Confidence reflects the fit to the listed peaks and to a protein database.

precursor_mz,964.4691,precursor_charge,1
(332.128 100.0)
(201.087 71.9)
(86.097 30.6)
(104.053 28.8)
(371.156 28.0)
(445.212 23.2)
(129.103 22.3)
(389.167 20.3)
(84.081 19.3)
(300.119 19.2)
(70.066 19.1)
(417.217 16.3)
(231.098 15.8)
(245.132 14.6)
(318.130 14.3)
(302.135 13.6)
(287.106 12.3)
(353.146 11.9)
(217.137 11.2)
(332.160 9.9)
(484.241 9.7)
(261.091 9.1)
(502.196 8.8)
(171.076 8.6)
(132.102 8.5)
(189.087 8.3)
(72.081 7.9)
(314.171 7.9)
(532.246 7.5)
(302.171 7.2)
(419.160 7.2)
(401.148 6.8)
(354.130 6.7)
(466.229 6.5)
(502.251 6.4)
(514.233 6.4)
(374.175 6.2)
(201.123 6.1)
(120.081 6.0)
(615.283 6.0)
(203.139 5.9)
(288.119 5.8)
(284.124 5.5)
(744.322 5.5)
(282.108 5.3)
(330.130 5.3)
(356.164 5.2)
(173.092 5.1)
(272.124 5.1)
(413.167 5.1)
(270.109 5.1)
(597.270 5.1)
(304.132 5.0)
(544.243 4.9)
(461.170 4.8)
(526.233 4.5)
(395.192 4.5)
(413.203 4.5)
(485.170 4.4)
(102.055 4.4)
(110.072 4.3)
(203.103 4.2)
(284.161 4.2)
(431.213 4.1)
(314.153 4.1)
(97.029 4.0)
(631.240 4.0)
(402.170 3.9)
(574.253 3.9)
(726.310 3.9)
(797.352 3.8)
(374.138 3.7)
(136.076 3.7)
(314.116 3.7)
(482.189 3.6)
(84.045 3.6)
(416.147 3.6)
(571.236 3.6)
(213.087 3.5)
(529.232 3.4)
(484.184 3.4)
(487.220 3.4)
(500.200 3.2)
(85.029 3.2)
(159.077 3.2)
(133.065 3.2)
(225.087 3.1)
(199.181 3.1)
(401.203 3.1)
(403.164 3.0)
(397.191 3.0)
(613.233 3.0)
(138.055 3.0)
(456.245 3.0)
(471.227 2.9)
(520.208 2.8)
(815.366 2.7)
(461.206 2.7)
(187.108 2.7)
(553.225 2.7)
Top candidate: AEMLSTEAL
P(correct): 0.99
PTMs: none | Monoisotopic mass: 963.4583 Da | Share of listed intensity explained: 50% | Backbone bonds with an ion: 6 of 8 | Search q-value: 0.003 | Organism: Homo sapiens | Residues whose order the peaks leave open: A1-E2, T6-E7
Matched peaks: 84.05 = imm. E-18 | 86.10 = imm. L/I | 102.06 = imm. E | 104.05 = imm. M | 132.10 = y1 | 173.09 = a2 | 201.09 = b2 | 203.14 = y2 | 284.12 = internal TEA-18 | 284.16 = internal LST-18 | 300.12 = internal STE-18 | 302.14 = internal TEA | 302.17 = internal LST | 304.13 = a3 | 314.17 = y3-18 | 318.13 = internal STE | 332.13 = b3 | 356.16 = internal EML-18 | 374.18 = internal EML | 389.17 = internal STEA | 417.22 = a4 | 431.21 = internal LSTE | 445.21 = b4 | 461.21 = internal EMLS | 502.25 = y5-18 | 514.23 = b5-18 | 532.25 = b5 | 615.28 = b6-18 | 744.32 = b7-18 | 815.37 = b8-18

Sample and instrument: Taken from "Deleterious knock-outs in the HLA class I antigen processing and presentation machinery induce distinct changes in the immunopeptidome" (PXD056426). The sample was taken from Homo sapiens. The sample: strain: HAP1; material: cultured cells; extract: HLA class I immunopeptides (W6/32 immunoprecipitation). Peptides analyzed as is, no protease digest. The instrument was Q Exactive HF, and the fragmentation method was HCD.